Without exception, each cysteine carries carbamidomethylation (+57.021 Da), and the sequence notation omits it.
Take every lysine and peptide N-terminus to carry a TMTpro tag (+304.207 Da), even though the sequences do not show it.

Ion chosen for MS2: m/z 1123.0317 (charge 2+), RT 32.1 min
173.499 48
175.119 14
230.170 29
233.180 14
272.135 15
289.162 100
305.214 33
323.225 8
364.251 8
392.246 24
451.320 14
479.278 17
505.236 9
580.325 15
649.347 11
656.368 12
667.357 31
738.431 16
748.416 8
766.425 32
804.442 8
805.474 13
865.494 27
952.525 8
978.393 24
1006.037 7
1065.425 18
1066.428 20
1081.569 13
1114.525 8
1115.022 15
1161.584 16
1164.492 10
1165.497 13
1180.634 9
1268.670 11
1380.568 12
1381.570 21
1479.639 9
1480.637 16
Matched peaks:
175.12	y1
289.16	y2
505.24	y4
978.39	y8
1065.43	y9
1164.49	y10
1380.57	y12
1479.64	y13
392.25	b1
479.28	b2
580.33	b3
667.36	b4
766.43	b5
865.49	b6
952.53	b7
1081.57	b8
1180.63	b9
272.14	y2-17
649.35	b4-18
748.42	b5-18
364.25	a1
738.43	a5
1114.53	parent-17^2
305.21	intact tag
1066.43	y9 13C
1115.02	parent-17^2 13C
1165.50	y10 13C
1480.64	y13 13C
Call: SSTSVVSEVSPSCETDNR
Match confidence: 99%
Could also be: none
Mods: only the fixed ones | Elemental formula: C83[13C]7H150N24[15N]2O38S | Theoretical neutral mass: 2244.0501 Da | Cleavages seen: 13 of 17 | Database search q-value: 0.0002 | Protein: Golgin A3 (Golga3, D3ZLD5) | Organism: Rattus norvegicus

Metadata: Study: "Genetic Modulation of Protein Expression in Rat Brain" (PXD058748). The sample is from Rattus norvegicus. Sample details: material: whole brain. The sample was digested using trypsin. Spectra from Orbitrap Fusion, fragmentation method HCD.